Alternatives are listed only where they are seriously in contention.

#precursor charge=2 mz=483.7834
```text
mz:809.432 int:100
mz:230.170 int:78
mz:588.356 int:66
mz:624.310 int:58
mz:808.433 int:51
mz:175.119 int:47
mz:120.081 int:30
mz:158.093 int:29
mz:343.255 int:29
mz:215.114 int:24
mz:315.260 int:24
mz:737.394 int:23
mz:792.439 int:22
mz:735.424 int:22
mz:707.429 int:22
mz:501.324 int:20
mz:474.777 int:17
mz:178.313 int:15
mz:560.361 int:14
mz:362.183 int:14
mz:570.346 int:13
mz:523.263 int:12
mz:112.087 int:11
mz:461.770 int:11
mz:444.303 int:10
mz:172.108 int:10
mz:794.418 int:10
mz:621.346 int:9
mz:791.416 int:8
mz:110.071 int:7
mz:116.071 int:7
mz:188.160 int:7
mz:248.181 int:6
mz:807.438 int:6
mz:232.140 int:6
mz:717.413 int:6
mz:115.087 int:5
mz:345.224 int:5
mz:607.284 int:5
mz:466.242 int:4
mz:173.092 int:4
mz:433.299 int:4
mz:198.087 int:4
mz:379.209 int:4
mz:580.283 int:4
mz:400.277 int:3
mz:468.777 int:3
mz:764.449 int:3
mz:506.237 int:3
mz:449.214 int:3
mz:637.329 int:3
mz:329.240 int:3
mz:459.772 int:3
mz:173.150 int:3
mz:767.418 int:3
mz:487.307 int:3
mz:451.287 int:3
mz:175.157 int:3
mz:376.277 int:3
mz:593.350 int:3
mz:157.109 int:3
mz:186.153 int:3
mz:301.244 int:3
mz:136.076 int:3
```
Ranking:
* [TMT6plex]-ITGSFGR (firm, 99%)
Modifications: a TMT 6/10/11-plex tag on the N-terminus; Theoretical neutral mass: 965.5497 Da; Neutral mass: 965.552 Da; Order not shown by the fragments: none
Assigned peaks: 112.087 = imm. R-NH3; 120.081 = imm. F; 157.109 = y1-H2O; 158.093 = y1-NH3; 175.119 = y1; 215.114 = y2-NH3; 230.170 = whole tag; 232.140 = y2; 315.260 = a1; 343.255 = b1; 362.183 = y3-NH3; 379.209 = y3; 444.303 = b2; 449.214 = y4-NH3; 466.242 = y4; 474.777 = precursor-H2O^2+; 501.324 = b3; 506.237 = y5-NH3; 523.263 = y5; 560.361 = a4; 570.346 = b4-H2O; 588.356 = b4; 607.284 = y6-NH3; 624.310 = y6; 707.429 = a5; 717.413 = b5-H2O; 735.424 = b5; 764.449 = a6; 792.439 = b6

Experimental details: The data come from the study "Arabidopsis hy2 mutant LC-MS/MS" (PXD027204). Source species: Arabidopsis thaliana. Sample conditions: strain: Col-4; material: seedlings; genotype: wild type; medium: half-strength Murashige and Skoog, 1% sucrose, agar; fraction: 5. The digesting enzyme was trypsin. Instrument and fragmentation method: Orbitrap Fusion Lumos, HCD.